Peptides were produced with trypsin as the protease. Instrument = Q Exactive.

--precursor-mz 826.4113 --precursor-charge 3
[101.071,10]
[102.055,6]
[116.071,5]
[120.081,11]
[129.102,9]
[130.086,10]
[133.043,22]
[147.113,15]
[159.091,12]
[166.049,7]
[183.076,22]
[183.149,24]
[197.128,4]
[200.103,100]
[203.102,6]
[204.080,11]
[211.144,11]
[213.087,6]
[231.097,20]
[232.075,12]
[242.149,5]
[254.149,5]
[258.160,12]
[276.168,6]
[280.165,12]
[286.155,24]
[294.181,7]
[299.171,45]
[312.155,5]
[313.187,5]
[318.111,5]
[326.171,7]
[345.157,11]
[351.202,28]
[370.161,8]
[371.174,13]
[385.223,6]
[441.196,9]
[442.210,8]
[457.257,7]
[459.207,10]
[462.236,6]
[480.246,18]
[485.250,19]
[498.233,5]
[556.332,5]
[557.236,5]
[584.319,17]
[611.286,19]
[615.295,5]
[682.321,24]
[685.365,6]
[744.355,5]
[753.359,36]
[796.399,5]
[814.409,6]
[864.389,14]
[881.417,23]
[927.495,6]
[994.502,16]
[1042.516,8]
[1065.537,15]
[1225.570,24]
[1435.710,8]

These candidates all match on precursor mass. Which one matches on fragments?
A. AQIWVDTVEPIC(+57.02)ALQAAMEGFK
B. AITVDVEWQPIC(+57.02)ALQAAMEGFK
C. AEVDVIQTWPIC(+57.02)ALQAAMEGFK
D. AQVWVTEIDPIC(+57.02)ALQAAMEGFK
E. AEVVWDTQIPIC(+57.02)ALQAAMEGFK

Answer: D
A count of matched b and y ions gives 16 for A, 13 for B, 13 for C, 20 for D and 13 for E.

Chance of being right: 0.99
Assigned peaks:
* 147.113 = y_1
* 294.181 = y_2
* 351.202 = y_3
* 480.246 = y_4
* 611.286 = y_5
* 682.321 = y_6
* 753.359 = y_7
* 881.417 = y_8
* 994.502 = y_9
* 1065.537 = y_10
* 1225.570 = y_11
* 1435.710 = y_13
* 200.103 = b_2
* 299.171 = b_3
* 485.250 = b_4
* 584.319 = b_5
* 685.365 = b_6
* 814.409 = b_7
* 927.495 = b_8
* 1042.516 = b_9
* 129.102 = y_1-H2O
* 130.086 = y_1-NH3
* 276.168 = y_2-H2O
* 462.236 = y_4-H2O
* 864.389 = y_8-NH3
* 183.076 = b_2-NH3
* 796.399 = b_7-H2O
* 457.257 = a_4
* 183.149 = int PI-CO
* 203.102 = int TE-CO
* 204.080 = int C(+57.02)A-CO
* 211.144 = int PI
* 213.087 = int DP
* 231.097 = int TE
* 232.075 = int C(+57.02)A
* 242.149 = int LQ
* 258.160 = int VW-CO
* 286.155 = int VW
* 313.187 = int ALQ
* 318.111 = int MEG
* 326.171 = int IDP
* 345.157 = int IC(+57.02)A
* 371.174 = int PIC(+57.02)
* 385.223 = int VWV
* 442.210 = int PIC(+57.02)A
* 459.207 = int TEID
* 101.071 = immonium Q
* 102.055 = immonium E
* 120.081 = immonium F
* 133.043 = immonium C(cam)
* 159.091 = immonium W